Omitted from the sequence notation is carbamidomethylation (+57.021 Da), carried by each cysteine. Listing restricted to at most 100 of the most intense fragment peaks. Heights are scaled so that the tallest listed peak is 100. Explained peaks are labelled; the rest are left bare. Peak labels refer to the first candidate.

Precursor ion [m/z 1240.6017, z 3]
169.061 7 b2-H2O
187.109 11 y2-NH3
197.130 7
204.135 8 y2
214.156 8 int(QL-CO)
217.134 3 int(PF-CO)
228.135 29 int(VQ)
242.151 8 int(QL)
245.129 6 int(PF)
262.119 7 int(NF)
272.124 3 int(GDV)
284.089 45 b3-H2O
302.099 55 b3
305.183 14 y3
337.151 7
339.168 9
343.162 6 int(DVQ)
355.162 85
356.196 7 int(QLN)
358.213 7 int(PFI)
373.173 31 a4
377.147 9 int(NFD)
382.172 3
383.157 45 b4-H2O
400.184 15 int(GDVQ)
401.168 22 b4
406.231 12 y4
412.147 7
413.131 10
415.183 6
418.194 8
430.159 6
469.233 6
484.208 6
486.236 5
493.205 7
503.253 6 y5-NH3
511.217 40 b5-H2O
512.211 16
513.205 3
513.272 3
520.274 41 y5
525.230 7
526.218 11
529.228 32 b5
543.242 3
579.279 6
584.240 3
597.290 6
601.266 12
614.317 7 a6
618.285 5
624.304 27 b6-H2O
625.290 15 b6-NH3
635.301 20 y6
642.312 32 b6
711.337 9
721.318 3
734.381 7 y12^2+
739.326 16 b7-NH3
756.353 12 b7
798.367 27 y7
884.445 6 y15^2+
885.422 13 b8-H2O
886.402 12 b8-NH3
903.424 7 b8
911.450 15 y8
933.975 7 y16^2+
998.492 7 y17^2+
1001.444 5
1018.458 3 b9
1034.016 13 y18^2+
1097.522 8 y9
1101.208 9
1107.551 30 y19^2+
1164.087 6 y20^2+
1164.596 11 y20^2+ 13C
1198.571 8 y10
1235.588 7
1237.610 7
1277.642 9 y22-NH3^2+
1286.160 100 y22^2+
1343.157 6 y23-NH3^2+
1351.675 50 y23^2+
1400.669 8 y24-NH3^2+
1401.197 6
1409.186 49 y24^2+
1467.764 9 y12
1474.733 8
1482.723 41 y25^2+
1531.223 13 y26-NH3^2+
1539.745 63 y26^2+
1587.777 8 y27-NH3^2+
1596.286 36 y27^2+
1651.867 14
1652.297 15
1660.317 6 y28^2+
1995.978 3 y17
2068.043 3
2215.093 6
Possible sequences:
  EGDVQLNFDMPFIFAEVNADRITWLYDNTTGK (confident, 99%)
PTMs: none
Monoisotopic mass: 3718.7614 Da
Mass error: +5.9 ppm
Explained intensity: 78%
Bonds covered: 24 of 31
Protein: Protein-glutamine gamma-glutamyltransferase E (TGM3, Q08188)
Protein positions: 377-408
Observed mass: 3718.783 Da

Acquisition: The sample originates from Homo sapiens. Digestion of the proteins employed trypsin. Fragmentation technique: HCD.